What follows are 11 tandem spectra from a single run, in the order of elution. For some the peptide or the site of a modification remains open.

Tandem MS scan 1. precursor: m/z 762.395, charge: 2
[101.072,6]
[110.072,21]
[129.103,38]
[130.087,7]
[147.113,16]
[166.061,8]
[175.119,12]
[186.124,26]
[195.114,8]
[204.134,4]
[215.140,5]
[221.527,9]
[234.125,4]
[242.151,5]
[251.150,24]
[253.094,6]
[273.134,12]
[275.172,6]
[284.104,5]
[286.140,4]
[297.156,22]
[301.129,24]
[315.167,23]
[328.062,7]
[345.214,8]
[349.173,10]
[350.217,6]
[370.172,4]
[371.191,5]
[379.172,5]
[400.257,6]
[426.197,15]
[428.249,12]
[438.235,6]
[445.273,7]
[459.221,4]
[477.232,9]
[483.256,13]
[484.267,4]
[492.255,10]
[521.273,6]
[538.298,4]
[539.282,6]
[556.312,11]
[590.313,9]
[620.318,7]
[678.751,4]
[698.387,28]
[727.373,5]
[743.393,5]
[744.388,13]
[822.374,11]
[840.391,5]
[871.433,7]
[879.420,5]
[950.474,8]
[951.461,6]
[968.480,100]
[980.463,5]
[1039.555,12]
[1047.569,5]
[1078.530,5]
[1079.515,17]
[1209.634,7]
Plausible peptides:
1) GKELQPGSHIQSDK 99%
Modified residues: none; Calculated monoisotopic mass: 1522.7740 Da; Bond coverage: 10 of 13; Protein: Choline dehydrogenase, mitochondrial (CHDH, Q8NE62); Protein's organism: Homo sapiens; Measured neutral mass: 1522.775 Da
Peak identities: 147.113 [y(1)]; 349.173 [y(3)]; 477.232 [y(4)]; 590.313 [y(5)]; 727.373 [y(6)]; 871.433 [y(8)]; 968.480 [y(9)]; 1209.634 [y(11)]; 186.124 [b(2)]; 315.167 [b(3)]; 428.249 [b(4)]; 556.312 [b(5)]; 1047.569 [b(10)]; 129.103 [y(1)-H2O]; 130.087 [y(1)-NH3]; 459.221 [y(4)-H2O]; 950.474 [y(9)-H2O]; 951.461 [y(9)-NH3]; 1078.530 [y(10)-H2O]; 1079.515 [y(10)-NH3]; 297.156 [b(3)-H2O]; 538.298 [b(5)-H2O]; 539.282 [b(5)-NH3]; 400.257 [a(4)]; 242.151 [int. LQ]; 251.150 [int. HI]; 370.172 [int. QPGS]; 371.191 [int. ELQ]; 379.172 [int. PGSH]; 492.255 [int. PGSHI]; 620.318 [int. PGSHIQ]; 101.072 [imm. Q]; 110.072 [imm. H]

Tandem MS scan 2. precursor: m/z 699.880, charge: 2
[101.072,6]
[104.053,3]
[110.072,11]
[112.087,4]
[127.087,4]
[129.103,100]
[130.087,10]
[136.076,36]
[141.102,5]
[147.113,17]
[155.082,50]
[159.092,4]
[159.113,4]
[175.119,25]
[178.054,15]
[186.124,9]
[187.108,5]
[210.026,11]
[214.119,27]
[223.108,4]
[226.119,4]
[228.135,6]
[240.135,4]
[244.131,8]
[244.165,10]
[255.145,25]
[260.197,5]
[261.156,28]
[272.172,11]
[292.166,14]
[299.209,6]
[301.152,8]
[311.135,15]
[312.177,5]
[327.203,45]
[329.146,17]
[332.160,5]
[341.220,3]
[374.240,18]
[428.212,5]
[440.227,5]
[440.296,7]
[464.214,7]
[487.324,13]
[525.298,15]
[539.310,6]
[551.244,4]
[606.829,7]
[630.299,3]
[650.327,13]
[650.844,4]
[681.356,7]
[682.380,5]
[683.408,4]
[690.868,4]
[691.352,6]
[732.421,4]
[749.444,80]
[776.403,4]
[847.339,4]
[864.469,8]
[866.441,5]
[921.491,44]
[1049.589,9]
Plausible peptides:
1) VSYKGDPIVQHR 99%
Modified residues: none; Calculated monoisotopic mass: 1397.7415 Da; Bond coverage: 8 of 11; Protein: Signal transducer and activator of transcription 3 (STAT3, P40763); Protein's organism: Homo sapiens; Measured neutral mass: 1397.745 Da
Peak identities: 175.119 [y(1)]; 312.177 [y(2)]; 539.310 [y(4)]; 749.444 [y(6)]; 864.469 [y(7)]; 921.491 [y(8)]; 1049.589 [y(9)]; 525.298 [y(9)^2]; 606.829 [y(10)^2]; 187.108 [b(2)]; 732.421 [y(6)-NH3]; 332.160 [b(3)-H2O]; 159.113 [a(2)]; 690.868 [precursor-H2O^2]; 301.152 [int. KGD]; 341.220 [int. IVQ]; 464.214 [int. YKGD]; 101.072 [imm. Q]; 110.072 [imm. H]; 112.087 [imm. R-NH3]; 136.076 [imm. Y]

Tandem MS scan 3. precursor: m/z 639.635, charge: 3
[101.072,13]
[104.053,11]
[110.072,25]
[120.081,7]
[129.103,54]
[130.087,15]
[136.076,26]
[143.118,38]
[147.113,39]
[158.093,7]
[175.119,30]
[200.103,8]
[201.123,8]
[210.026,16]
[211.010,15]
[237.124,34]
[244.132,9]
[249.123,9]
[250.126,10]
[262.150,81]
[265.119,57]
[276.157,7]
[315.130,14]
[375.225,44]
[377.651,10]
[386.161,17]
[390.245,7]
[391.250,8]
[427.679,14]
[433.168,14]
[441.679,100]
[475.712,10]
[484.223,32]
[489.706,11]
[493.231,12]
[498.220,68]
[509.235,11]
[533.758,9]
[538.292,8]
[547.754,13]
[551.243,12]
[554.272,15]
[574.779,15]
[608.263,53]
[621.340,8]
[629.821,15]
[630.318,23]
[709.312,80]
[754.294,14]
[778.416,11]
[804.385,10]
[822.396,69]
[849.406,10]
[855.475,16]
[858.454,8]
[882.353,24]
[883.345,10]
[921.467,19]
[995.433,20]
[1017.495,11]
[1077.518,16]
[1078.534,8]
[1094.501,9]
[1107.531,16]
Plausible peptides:
1) YNHSHDQLVLTGSSDSR at M+1 90%
Modified residues: none; Calculated monoisotopic mass: 1914.8820 Da; Bond coverage: 9 of 16; Protein: EARP and GARP complex-interacting protein 1 (EIPR1, Q53HC9); Protein's organism: Homo sapiens; Measured neutral mass: 1915.883 Da (M+1 peak)
Peak identities: 175.119 [y(1)]; 262.150 [y(2)]; 551.243 [y(5)]; 608.263 [y(6)]; 709.312 [y(7)]; 822.396 [y(8)]; 921.467 [y(9)]; 754.294 [b(6)]; 377.651 [b(6)^2]; 882.353 [b(7)]; 441.679 [b(7)^2]; 995.433 [b(8)]; 498.220 [b(8)^2]; 1094.501 [b(9)]; 547.754 [b(9)^2]; 158.093 [y(1)-NH3]; 804.385 [y(8)-H2O]; 630.318 [y(12)-H2O^2]; 433.168 [b(7)-NH3^2]; 489.706 [b(8)-NH3^2]; 101.072 [imm. Q]; 110.072 [imm. H]; 136.076 [imm. Y]

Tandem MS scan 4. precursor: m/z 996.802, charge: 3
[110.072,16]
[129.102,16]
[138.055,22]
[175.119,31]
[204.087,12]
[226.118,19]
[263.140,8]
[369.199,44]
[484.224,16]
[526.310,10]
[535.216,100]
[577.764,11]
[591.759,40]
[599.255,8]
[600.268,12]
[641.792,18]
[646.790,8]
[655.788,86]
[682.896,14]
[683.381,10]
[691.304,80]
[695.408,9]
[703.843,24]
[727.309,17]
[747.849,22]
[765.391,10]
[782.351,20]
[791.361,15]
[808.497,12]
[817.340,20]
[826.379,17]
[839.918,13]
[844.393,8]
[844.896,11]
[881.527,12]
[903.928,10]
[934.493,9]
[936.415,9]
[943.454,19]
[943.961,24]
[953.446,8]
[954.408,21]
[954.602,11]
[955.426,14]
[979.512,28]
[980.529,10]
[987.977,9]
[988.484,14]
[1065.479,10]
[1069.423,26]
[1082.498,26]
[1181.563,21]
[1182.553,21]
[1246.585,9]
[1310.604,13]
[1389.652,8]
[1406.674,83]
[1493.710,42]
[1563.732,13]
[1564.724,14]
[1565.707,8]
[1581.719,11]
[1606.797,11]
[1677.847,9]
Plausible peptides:
1) RHC[Carbamidomethyl]AYEHDIQALSPQVQQVQDDGHR at M+1 90%
Modified residues: carbamidomethylation on C3; Calculated monoisotopic mass: 2986.3852 Da; Bond coverage: 16 of 24; Protein: Spectrin beta chain, non-erythrocytic 2 (SPTBN2, O15020); Protein's organism: Homo sapiens; Measured neutral mass: 2987.384 Da (M+1 peak)
Peak identities: 175.119 [y(1)]; 369.199 [y(3)]; 484.224 [y(4)]; 599.255 [y(5)]; 727.309 [y(6)]; 826.379 [y(7)]; 1082.498 [y(9)]; 1181.563 [y(10)]; 1406.674 [y(12)]; 703.843 [y(12)^2]; 1493.710 [y(13)]; 1606.797 [y(14)]; 1677.847 [y(15)]; 817.340 [b(6)]; 954.408 [b(7)]; 1069.423 [b(8)]; 535.216 [b(8)^2]; 591.759 [b(9)^2]; 655.788 [b(10)^2]; 691.304 [b(11)^2]; 747.849 [b(12)^2]; 1581.719 [b(13)]; 791.361 [b(13)^2]; 903.928 [b(15)^2]; 953.446 [b(16)^2]; 936.415 [y(8)-H2O]; 1065.479 [y(9)-NH3]; 1389.652 [y(12)-NH3]; 646.790 [b(10)-H2O^2]; 782.351 [b(13)-H2O^2]; 226.118 [int. PQ]; 110.072 [imm. H]

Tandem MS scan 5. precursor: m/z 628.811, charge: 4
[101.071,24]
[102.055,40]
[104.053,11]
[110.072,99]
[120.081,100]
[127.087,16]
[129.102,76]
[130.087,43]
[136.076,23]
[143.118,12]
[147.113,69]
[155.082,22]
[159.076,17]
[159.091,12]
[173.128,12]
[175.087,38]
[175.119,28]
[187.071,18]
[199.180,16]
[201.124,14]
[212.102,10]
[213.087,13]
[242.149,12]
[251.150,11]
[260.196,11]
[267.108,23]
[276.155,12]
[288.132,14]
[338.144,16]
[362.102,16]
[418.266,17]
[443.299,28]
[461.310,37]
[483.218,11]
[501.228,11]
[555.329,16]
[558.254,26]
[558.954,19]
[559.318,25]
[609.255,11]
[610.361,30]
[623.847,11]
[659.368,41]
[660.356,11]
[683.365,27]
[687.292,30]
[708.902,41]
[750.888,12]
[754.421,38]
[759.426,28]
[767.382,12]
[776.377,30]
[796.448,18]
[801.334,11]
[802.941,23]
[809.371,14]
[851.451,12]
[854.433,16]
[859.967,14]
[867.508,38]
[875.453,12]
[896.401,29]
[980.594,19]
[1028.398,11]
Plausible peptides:
1) [Carbamyl]-M[Oxidation]TATGSGENSTVAEHLIAQHSAIK 99%
Modified residues: carbamylation on the N-terminus and oxidation on M1; Calculated monoisotopic mass: 2511.2024 Da; Bond coverage: 13 of 23; Protein: COP9 signalosome complex subunit 6 (COPS6, Q7L5N1); Protein's organism: Homo sapiens; Measured neutral mass: 2511.215 Da
Peak identities: 147.113 [y(1)]; 260.196 [y(2)]; 418.266 [y(4)]; 555.329 [y(5)]; 754.421 [y(7)]; 867.508 [y(8)]; 980.594 [y(9)]; 623.847 [y(11)^2]; 659.368 [y(12)^2]; 708.902 [y(13)^2]; 759.426 [y(14)^2]; 802.941 [y(15)^2]; 859.967 [y(16)^2]; 129.102 [y(1)-H2O]; 130.087 [y(1)-NH3]; 201.124 [y(4)-NH3^2]; 851.451 [y(16)-NH3^2]; 338.144 [int. AEH]; 101.071 [imm. Q]; 102.055 [imm. E]; 104.053 [imm. M]; 110.072 [imm. H]

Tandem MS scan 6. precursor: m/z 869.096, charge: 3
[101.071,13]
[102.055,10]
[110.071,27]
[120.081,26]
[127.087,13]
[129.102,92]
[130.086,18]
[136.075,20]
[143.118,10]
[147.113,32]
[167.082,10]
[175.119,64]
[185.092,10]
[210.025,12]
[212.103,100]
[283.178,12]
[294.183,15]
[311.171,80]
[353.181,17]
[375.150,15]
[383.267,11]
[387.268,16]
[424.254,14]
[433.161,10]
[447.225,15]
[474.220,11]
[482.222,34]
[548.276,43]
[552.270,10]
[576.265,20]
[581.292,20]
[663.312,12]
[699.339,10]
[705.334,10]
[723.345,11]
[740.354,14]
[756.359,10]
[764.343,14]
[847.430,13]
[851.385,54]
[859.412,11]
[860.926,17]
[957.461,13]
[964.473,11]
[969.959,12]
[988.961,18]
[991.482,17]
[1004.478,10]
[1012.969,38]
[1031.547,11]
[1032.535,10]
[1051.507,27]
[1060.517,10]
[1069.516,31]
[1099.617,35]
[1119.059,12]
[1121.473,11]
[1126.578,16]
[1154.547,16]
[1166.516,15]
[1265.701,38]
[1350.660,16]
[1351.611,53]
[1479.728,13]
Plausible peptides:
1) GVPNVISEDTLKGQDSLSTDTGQSR at M+1 70%
2) GVPN[Deamidated]VISEDTLKGQDSLSTDTGQSR 20%
Either deamidation, or the instrument picked a heavier isotope.
Protein: FHF complex subunit HOOK interacting protein 2A (FHIP2A, Q5W0V3); Protein's organism: Homo sapiens; Measured neutral mass: 2604.266 Da (M+1 peak)
Peak identities (best match): 175.119 [y(1)]; 447.225 [y(4)]; 548.276 [y(5)]; 663.312 [y(6)]; 764.343 [y(7)]; 851.385 [y(8)]; 964.473 [y(9)]; 1051.507 [y(10)]; 1166.516 [y(11)]; 1351.611 [y(13)]; 1479.728 [y(14)]; 740.354 [y(14)^2]; 847.430 [y(16)^2]; 1012.969 [y(19)^2]; 1069.516 [y(20)^2]; 1119.059 [y(21)^2]; 474.220 [y(9)-NH3^2]; 1004.478 [y(19)-NH3^2]; 1060.517 [y(20)-H2O^2]; 129.102 [a(2)]; 311.171 [int. VPN]; 375.150 [int. TDTG]; 424.254 [int. PNVI]; 101.071 [imm. Q]; 102.055 [imm. E]

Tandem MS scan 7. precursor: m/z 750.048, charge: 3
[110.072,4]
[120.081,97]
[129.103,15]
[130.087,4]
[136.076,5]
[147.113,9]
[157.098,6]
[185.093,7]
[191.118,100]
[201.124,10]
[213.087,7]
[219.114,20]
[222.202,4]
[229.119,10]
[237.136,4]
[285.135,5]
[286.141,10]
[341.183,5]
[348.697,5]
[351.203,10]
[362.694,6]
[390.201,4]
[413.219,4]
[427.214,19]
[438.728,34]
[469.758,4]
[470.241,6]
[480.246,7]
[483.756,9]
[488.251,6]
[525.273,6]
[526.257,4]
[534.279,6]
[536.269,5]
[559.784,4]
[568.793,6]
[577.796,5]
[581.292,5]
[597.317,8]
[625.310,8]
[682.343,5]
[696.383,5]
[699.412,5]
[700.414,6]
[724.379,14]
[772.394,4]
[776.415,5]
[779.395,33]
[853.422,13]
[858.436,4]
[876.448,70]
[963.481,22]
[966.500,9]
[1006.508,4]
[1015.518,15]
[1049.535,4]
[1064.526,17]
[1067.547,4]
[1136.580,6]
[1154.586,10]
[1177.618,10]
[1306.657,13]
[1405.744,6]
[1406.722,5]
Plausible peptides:
1) AFPDKFHVELTSPPTTEGFK 99%
Modified residues: none; Calculated monoisotopic mass: 2247.1212 Da; Bond coverage: 12 of 19; Protein: Glycogen [starch] synthase, liver (GYS2, P54840); Protein's organism: Homo sapiens; Measured neutral mass: 2247.122 Da
Peak identities: 147.113 [y(1)]; 351.203 [y(3)]; 480.246 [y(4)]; 581.292 [y(5)]; 682.343 [y(6)]; 779.395 [y(7)]; 390.201 [y(7)^2]; 876.448 [y(8)]; 438.728 [y(8)^2]; 963.481 [y(9)]; 1064.526 [y(10)]; 1177.618 [y(11)]; 1306.657 [y(12)]; 1015.518 [y(18)^2]; 219.114 [b(2)]; 536.269 [b(9)^2]; 129.103 [y(1)-H2O]; 130.087 [y(1)-NH3]; 858.436 [y(8)-H2O]; 1006.508 [y(18)-H2O^2]; 191.118 [a(2)]; 157.098 [int. SP-CO]; 185.093 [int. SP]; 201.124 [int. VE-CO]; 213.087 [int. PD]; 229.119 [int. VE]; 237.136 [int. HV]; 285.135 [int. FH]; 286.141 [int. TSP]; 341.183 [int. PDK]; 488.251 [int. FPDK]; 625.310 [int. PDKFH]; 724.379 [int. PDKFHV]; 110.072 [imm. H]; 120.081 [imm. F]

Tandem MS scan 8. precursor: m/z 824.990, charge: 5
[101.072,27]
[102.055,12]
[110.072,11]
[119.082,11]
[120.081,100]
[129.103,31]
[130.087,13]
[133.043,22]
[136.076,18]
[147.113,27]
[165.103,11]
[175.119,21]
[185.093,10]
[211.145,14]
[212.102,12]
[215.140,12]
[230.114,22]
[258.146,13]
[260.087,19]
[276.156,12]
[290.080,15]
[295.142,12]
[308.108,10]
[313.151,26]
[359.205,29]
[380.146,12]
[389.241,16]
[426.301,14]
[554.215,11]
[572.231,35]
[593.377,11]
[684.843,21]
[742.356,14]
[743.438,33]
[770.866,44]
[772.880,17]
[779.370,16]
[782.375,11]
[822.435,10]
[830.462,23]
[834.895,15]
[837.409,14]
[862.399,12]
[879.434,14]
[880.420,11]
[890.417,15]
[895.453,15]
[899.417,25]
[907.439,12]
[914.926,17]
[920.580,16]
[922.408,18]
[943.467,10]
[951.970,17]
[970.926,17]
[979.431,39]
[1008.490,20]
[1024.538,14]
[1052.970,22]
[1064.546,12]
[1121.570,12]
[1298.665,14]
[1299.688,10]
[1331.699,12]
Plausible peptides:
1) SGDPSQPLLPQHSSLETQLFC[Carbamidomethyl]EQGDGGTEGHSPSGILEK at M+1 90%
Modified residues: carbamidomethylation on C21; Calculated monoisotopic mass: 4118.9127 Da; Bond coverage: 19 of 38; Protein: Band 3 anion transport protein (SLC4A1, P02730); Protein's organism: Homo sapiens; Measured neutral mass: 4119.914 Da (M+1 peak)
Peak identities: 147.113 [y(1)]; 276.156 [y(2)]; 389.241 [y(3)]; 743.438 [y(7)]; 830.462 [y(8)]; 1024.538 [y(10)]; 684.843 [y(14)^2]; 742.356 [y(15)^2]; 770.866 [y(16)^2]; 834.895 [y(17)^2]; 899.417 [y(18)^2]; 979.431 [y(19)^2]; 1052.970 [y(20)^2]; 260.087 [b(3)]; 572.231 [b(6)]; 782.375 [b(8)]; 895.453 [b(9)]; 837.409 [b(16)^2]; 951.970 [b(18)^2]; 129.103 [y(1)-H2O]; 130.087 [y(1)-NH3]; 258.146 [y(2)-H2O]; 890.417 [y(18)-H2O^2]; 970.926 [y(19)-NH3^2]; 554.215 [b(6)-H2O]; 185.093 [int. PS]; 211.145 [int. PL]; 212.102 [int. TQ-H2O]; 230.114 [int. TQ]; 290.080 [int. C[Carbamidomethyl]E]; 295.142 [int. PSQ-H2O]; 308.108 [int. FC[Carbamidomethyl]]; 313.151 [int. PSQ]; 101.072 [imm. Q]; 102.055 [imm. E]; 110.072 [imm. H]; 120.081 [imm. F]; 133.043 [imm. C(cam)]

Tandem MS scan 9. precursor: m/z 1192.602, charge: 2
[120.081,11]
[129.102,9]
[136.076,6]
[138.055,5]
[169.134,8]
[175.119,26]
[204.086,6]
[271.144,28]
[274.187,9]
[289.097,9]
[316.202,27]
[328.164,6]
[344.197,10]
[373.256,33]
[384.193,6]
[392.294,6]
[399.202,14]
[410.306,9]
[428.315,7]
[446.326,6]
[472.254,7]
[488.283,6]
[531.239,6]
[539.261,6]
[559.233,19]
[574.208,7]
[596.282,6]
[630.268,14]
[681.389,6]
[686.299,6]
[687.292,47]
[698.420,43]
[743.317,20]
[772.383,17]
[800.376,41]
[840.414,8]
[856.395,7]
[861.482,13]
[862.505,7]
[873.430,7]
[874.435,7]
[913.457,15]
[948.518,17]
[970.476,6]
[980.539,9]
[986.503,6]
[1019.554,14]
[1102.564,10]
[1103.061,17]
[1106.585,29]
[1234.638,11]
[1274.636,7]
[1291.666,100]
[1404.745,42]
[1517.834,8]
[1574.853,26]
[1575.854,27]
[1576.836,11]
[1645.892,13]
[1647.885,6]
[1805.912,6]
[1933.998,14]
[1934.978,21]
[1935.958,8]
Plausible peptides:
1) [Carbamyl]-M[Oxidation]IFGAC[Carbamidomethyl]AGLIGQSASYPLDVVR 90%
Modified residues: carbamylation on the N-terminus, oxidation on M1 and carbamidomethylation on C6; Calculated monoisotopic mass: 2383.1664 Da; Bond coverage: 17 of 21; Protein: Mitochondrial coenzyme A transporter SLC25A42 (SLC25A42, Q86VD7); Protein's organism: Homo sapiens; Measured neutral mass: 2383.189 Da
Peak identities: 175.119 [y(1)]; 274.187 [y(2)]; 373.256 [y(3)]; 488.283 [y(4)]; 698.420 [y(6)]; 861.482 [y(7)]; 948.518 [y(8)]; 1019.554 [y(9)]; 1106.585 [y(10)]; 1234.638 [y(11)]; 1291.666 [y(12)]; 1404.745 [y(13)]; 1517.834 [y(14)]; 1574.853 [y(15)]; 1645.892 [y(16)]; 1805.912 [y(17)]; 1933.998 [y(19)]; 681.389 [y(6)-NH3]; 1274.636 [y(12)-NH3]; 289.097 [int. GAC[Carbamidomethyl]]; 120.081 [imm. F]; 136.076 [imm. Y]; 1575.854 [y(15) iso1]

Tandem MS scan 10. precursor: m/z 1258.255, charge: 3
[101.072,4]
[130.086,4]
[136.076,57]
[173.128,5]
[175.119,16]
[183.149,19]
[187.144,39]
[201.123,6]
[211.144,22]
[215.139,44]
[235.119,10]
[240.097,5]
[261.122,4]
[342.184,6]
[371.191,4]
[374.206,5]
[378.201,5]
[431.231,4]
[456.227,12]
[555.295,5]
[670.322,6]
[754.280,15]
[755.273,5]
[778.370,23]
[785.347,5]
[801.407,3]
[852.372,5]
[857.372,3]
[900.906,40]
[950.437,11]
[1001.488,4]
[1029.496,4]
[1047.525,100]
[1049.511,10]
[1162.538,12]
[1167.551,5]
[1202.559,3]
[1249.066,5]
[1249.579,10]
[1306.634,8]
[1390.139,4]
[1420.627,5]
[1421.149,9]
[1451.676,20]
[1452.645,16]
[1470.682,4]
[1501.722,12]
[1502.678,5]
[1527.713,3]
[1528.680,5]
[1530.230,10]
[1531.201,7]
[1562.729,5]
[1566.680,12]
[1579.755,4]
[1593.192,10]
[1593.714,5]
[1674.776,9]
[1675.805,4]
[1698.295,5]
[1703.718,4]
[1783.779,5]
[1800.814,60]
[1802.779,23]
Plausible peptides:
1) TLYPLMN[Deamidated]VDDLYGTLYVPHDGTMDPAGTC[Carbamidomethyl]TTLAR 90%
Modified residues: deamidation on N7 and carbamidomethylation on C29; Calculated monoisotopic mass: 3771.7470 Da; Bond coverage: 15 of 33; Protein: Sarcosine dehydrogenase, mitochondrial (SARDH, Q9UL12); Protein's organism: Homo sapiens; Measured neutral mass: 3771.743 Da
Peak identities: 175.119 [y(1)]; 1047.525 [y(10)]; 1162.538 [y(11)]; 1451.676 [y(14)]; 1566.680 [y(15)]; 1703.718 [y(16)]; 852.372 [y(16)^2]; 1800.814 [y(17)]; 900.906 [y(17)^2]; 950.437 [y(18)^2]; 1167.551 [y(22)^2]; 1249.066 [y(23)^2]; 1420.627 [y(26)^2]; 1527.713 [y(28)^2]; 1593.192 [y(29)^2]; 1698.295 [y(31)^2]; 215.139 [b(2)]; 378.201 [b(3)]; 1029.496 [y(10)-H2O]; 1783.779 [y(17)-NH3]; 1579.755 [b(14)-H2O]; 187.144 [a(2)]; 183.149 [int. PL-CO]; 211.144 [int. PL]; 235.119 [int. PH]; 261.122 [int. YP]; 342.184 [int. PLM]; 374.206 [int. LYP]; 136.076 [imm. Y]

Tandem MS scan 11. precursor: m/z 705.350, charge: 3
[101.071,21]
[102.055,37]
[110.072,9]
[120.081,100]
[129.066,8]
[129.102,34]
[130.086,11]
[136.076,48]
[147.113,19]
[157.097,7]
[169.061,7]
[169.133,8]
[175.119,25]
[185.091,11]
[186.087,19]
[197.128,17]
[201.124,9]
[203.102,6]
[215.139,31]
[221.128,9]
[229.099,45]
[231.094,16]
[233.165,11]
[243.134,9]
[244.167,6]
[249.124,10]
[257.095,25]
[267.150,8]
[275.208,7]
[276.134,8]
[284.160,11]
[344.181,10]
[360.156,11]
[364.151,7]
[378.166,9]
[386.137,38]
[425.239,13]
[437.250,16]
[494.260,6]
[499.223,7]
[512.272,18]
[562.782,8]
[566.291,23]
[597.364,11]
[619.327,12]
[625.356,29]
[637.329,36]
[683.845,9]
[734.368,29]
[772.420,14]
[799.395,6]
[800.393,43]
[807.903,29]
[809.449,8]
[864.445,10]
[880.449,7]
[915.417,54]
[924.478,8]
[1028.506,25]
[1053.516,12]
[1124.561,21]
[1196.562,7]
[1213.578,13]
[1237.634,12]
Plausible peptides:
1) SPVLDLFQ[Deamidated]GQLDYAEYVR 75%
2) SPVLDLFQGQLDYAEYVR at M+1 20%
Either deamidation, or the instrument picked a heavier isotope.
Protein: Thioredoxin domain-containing protein 11 (TXNDC11, Q6PKC3); Protein's organism: Homo sapiens; Measured neutral mass: 2113.028 Da
Peak identities (best match): 175.119 [y(1)]; 437.250 [y(3)]; 566.291 [y(4)]; 637.329 [y(5)]; 800.393 [y(6)]; 915.417 [y(7)]; 1028.506 [y(8)]; 1213.578 [y(10)]; 185.091 [b(2)]; 284.160 [b(3)]; 512.272 [b(5)]; 625.356 [b(6)]; 772.420 [b(7)]; 619.327 [y(5)-H2O]; 1196.562 [y(10)-NH3]; 494.260 [b(5)-H2O]; 157.097 [a(2)]; 169.133 [int. PV-CO]; 186.087 [int. GQ]; 197.128 [int. PV]; 364.151 [int. YAE]; 425.239 [int. PVLD]; 101.071 [imm. Q]; 102.055 [imm. E]; 120.081 [imm. F]; 136.076 [imm. Y]

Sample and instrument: The biological source of the sample is Homo sapiens. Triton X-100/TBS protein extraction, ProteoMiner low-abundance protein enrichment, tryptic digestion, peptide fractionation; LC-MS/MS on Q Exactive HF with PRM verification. Sample details: material: liver tissue; method: LC-MS/MS, Q Exactive HF. Proteolytic enzyme: trypsin. MS2 fragmentation method: HCD.